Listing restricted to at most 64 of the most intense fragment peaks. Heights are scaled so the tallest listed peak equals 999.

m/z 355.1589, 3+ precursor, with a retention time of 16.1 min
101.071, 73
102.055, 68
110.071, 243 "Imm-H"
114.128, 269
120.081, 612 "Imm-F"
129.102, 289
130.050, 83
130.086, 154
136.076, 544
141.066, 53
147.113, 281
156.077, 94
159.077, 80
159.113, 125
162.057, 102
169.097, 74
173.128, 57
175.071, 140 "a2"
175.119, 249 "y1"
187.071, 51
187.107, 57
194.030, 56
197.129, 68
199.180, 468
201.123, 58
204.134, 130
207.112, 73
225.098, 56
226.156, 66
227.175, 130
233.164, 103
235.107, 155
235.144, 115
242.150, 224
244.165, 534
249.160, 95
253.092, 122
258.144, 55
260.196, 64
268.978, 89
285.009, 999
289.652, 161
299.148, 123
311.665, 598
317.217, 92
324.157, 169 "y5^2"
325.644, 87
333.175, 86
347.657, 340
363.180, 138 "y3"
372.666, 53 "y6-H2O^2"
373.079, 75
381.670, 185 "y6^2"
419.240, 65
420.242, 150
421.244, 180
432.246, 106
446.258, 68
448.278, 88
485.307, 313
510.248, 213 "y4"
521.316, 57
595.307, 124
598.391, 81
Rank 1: DSVDHFGMR
Probability correct: 99%
Theoretical neutral mass: 1062.4553 Da
Precursor error: -0.4 ppm
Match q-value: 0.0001
Measured neutral mass: 1062.455 Da

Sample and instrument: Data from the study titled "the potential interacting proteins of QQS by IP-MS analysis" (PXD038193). The sample originates from Arabidopsis thaliana. Experimental condition: material: anthers; time: flower stage 12-15; genotype: QQS overexpression (35S:QQS-GFP); extract: anti-GFP immunoprecipitation. Enzymatic digestion was performed using trypsin. Which instrument and fragmentation? LTQ and HCD.